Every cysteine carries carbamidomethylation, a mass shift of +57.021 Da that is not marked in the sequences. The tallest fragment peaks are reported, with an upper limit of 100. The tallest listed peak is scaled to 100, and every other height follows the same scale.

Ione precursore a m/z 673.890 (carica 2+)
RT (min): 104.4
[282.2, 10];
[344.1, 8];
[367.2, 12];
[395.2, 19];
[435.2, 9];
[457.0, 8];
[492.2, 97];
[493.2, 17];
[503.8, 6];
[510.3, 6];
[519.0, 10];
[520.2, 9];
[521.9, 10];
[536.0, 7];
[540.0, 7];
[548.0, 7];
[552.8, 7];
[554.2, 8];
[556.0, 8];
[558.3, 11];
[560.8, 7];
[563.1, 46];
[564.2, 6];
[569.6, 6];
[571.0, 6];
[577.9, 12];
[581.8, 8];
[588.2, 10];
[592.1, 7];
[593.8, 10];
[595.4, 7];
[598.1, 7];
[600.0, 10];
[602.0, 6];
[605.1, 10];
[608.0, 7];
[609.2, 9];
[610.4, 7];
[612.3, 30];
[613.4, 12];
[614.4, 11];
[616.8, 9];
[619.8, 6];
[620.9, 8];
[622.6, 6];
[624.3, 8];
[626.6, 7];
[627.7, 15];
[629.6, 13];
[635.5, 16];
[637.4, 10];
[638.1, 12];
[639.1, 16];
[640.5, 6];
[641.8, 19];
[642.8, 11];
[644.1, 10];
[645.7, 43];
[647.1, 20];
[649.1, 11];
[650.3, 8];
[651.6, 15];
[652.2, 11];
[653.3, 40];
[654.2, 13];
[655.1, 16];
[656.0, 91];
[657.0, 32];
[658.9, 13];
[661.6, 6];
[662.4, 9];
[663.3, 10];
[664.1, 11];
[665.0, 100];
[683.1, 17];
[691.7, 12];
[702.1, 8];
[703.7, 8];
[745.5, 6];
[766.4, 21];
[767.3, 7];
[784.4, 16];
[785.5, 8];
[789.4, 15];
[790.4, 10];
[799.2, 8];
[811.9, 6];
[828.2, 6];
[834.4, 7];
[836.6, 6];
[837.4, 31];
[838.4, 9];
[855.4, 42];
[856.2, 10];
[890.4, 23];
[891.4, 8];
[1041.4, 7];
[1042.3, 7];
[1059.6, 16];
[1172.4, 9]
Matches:
1. TELLTLLAGM[+15.9949]LR	99%
Molecular formula: C59H107N15O18S | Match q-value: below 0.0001 | Protein's organism: Escherichia coli | Order taken from the database: T1-L3, L11-R12
Peak labels:
344.1 b_3
395.2 y_7++
435.2 y_3
492.2 y_4
493.2 y_4 isotope
558.3 b_5
563.1 y_5
564.2 y_5 isotope
653.3 b_6-H2O
654.2 b_6-H2O isotope
665.0 precursor-H2O++
766.4 b_7-H2O
767.3 b_7-H2O isotope
784.4 b_7
785.5 b_7 isotope
789.4 y_7
790.4 y_7 isotope
837.4 b_8-H2O
838.4 b_8-H2O isotope
855.4 b_8
856.2 b_8 isotope
890.4 y_8
891.4 y_8 isotope
1041.4 b_10-H2O
1059.6 b_10

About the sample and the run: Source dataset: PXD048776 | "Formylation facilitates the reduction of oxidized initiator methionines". The material is from Escherichia coli. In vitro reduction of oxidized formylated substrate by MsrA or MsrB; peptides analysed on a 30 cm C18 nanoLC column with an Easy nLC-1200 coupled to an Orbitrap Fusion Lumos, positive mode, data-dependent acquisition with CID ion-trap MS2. Sample details: method: C18 nanoLC, Orbitrap Fusion Lumos, positive mode, DDA CID. Peptides were generated by digestion with trypsin. The fragmentation method was CID. Fragment m/z values are accurate only to about 0.5.